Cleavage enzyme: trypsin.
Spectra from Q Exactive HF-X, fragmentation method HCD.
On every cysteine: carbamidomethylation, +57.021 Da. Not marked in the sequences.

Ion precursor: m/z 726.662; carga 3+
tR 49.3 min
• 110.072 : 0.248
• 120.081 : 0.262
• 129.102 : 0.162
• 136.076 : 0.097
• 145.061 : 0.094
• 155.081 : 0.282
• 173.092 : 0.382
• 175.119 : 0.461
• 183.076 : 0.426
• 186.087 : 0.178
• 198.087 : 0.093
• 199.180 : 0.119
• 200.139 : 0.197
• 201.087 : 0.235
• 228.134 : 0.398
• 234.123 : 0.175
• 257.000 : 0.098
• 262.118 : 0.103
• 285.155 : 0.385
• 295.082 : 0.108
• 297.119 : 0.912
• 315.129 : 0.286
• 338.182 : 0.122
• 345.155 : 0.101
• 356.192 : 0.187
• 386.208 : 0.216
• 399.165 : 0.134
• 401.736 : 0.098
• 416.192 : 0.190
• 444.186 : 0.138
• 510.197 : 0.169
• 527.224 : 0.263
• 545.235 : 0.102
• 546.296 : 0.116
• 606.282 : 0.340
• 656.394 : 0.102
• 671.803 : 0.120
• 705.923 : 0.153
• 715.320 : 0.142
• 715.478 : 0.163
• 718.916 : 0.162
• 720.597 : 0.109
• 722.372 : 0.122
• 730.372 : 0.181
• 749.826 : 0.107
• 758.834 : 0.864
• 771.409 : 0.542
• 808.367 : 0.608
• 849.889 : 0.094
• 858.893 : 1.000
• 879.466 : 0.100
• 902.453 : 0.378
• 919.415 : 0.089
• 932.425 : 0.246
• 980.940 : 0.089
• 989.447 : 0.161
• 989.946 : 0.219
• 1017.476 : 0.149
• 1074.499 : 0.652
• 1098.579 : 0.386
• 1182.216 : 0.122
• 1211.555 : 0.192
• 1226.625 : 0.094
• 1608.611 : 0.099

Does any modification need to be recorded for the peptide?
Yes, namely a diglycine remnant of ubiquitin on K16.

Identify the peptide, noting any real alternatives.
EANFTVSSMHGDMPQK[+114.0429]ER
Estimated confidence: 99%

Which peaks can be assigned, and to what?
imm H 110.072
imm F 120.081
a2 173.092
y1 175.119
b2-H2O 183.076
int AN 186.087
b2 201.087
int NF-CO 234.123
int NF 262.118
b3-H2O 297.119
b3 315.129
y5^2 386.208
b4-H2O 444.186
b5-H2O 545.235
y3 546.296
y9^2 606.282
y10^2 671.803
y11^2 715.320
y12-H2O^2 749.826
y12^2 758.834
y5 771.409
y13^2 808.367
y14-H2O^2 849.889
y14^2 858.893
y6 902.453
y15^2 932.425
y16-NH3^2 980.940
y16^2 989.447
y16^2 M+1 989.946
y7 1017.476
y8 1074.499
y9 1211.555

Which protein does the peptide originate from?
RNA helicase (A0A0F7SRP4), residues 284 to 301.

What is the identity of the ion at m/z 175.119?
The annotation at m/z 175.119 is y1, which stands for the last residue (R), charge 1+.